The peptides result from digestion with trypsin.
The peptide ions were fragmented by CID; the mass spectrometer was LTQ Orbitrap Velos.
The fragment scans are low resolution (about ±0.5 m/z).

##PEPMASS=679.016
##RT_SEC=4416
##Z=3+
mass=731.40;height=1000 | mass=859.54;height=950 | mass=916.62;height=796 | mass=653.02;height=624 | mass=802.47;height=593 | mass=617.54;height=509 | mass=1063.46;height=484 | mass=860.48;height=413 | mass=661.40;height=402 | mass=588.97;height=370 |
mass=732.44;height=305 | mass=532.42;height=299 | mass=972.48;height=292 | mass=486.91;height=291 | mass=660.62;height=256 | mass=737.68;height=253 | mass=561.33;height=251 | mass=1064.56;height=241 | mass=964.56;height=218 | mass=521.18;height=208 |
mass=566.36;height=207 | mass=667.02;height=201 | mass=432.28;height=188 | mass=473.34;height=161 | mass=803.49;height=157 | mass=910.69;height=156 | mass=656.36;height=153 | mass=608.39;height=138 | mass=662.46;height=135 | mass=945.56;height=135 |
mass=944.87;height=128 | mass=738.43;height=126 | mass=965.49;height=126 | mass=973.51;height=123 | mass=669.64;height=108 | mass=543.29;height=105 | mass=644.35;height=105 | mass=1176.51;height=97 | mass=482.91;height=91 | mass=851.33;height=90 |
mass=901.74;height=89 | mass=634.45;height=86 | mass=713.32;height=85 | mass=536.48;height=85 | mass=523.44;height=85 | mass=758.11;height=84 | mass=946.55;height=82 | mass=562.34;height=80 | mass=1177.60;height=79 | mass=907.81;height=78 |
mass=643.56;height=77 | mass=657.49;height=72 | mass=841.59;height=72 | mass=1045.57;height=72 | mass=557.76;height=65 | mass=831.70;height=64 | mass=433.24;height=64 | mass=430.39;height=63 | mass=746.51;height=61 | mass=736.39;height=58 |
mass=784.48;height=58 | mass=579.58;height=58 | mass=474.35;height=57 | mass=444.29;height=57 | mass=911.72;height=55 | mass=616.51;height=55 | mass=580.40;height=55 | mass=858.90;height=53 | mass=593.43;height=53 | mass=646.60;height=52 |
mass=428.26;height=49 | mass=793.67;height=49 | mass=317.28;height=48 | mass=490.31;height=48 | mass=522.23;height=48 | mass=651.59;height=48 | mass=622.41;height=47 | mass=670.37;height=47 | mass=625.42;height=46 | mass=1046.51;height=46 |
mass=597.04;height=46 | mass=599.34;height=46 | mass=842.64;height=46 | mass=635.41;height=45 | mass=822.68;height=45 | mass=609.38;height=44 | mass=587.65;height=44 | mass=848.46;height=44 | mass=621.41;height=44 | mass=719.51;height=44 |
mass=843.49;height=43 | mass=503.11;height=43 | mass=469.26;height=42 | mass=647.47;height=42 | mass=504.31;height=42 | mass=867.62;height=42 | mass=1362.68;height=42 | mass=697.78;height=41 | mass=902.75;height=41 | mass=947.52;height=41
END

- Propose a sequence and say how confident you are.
  SQSAFSEGGLVIGAGLEDLGK
Assignment confidence: firm, 99%

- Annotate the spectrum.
  y_3: 317.28
y_4: 432.28
y_4 13C: 433.24
b_10^2: 482.91
y_10^2: 486.91
b_5: 521.18
b_5 13C: 522.23
b_11-H2O^2: 523.44
b_11^2: 532.42
y_11^2: 536.48
y_5-H2O: 543.29
y_5: 561.33
y_5 13C: 562.34
b_12^2: 588.97
b_6: 608.39
b_6 13C: 609.38
b_13^2: 617.54
y_13^2: 621.41
b_14^2: 653.02
y_6-H2O: 656.36
y_6-H2O 13C: 657.49
y_7-H2O: 713.32
y_7: 731.40
y_7 13C: 732.44
y_16^2: 758.11
y_8-H2O: 784.48
y_8: 802.47
y_8 13C: 803.49
y_17^2: 831.70
b_9: 851.33
y_9: 859.54
y_9 13C: 860.48
y_19-H2O^2: 901.74
y_19^2: 910.69
b_19^2: 916.62
b_20^2: 944.87
b_10: 964.56
b_10 13C: 965.49
y_10: 972.48
y_10 13C: 973.51
b_11-H2O: 1045.57
b_11-H2O 13C: 1046.51
b_11: 1063.46
b_11 13C: 1064.56
b_12: 1176.51
b_12 13C: 1177.60

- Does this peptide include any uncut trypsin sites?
  No missed sites.

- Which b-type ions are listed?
  b5, b6, b9, b10, b11, b12, b13, b14, b19 and b20.

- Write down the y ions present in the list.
  y3, y4, y5, y7, y8, y9, y10, y11, y13, y16, y17 and y19.